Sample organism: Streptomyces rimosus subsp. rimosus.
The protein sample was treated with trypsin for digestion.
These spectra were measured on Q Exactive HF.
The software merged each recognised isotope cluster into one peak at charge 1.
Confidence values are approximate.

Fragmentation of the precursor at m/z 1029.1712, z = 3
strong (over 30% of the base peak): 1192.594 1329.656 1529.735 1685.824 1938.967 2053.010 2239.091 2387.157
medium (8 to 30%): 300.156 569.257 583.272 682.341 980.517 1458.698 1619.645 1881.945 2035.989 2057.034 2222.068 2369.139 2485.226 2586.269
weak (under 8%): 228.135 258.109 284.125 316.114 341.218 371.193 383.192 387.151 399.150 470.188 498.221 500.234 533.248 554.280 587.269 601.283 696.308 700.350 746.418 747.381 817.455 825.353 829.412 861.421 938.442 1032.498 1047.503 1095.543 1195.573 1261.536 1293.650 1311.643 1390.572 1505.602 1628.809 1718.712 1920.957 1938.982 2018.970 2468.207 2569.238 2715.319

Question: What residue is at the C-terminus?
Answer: Arginine, R.

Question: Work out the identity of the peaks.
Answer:
internal GVA: 228.135
internal ADA: 258.109
b3: 300.156
internal DAE: 316.114
b4: 371.193
internal ADAE: 387.151
b5: 500.234
b6-H2O: 583.272
b6: 601.283
b7-H2O: 682.341
b7: 700.350
y8: 746.418
y9: 817.455
b8-H2O: 829.412
y10: 980.517
y11: 1095.543
y12: 1192.594
y25^2+: 1293.650
y13-H2O: 1311.643
y13: 1329.656
y14: 1458.698
y15: 1529.735
y16: 1628.809
y17: 1685.824
y19: 1881.945
y20-H2O: 1920.957
y20: 1938.967
y21-NH3: 2035.989
y21: 2053.010
y22-NH3: 2222.068
y22: 2239.091
y23-NH3: 2369.139
y24-NH3: 2468.207
y24: 2485.226
y25-NH3: 2569.238
y25: 2586.269
y26: 2715.319

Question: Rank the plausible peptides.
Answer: IADAETVFWNGPVGVAEHPDYAGGTTAIAR
Confidence in the match: 99%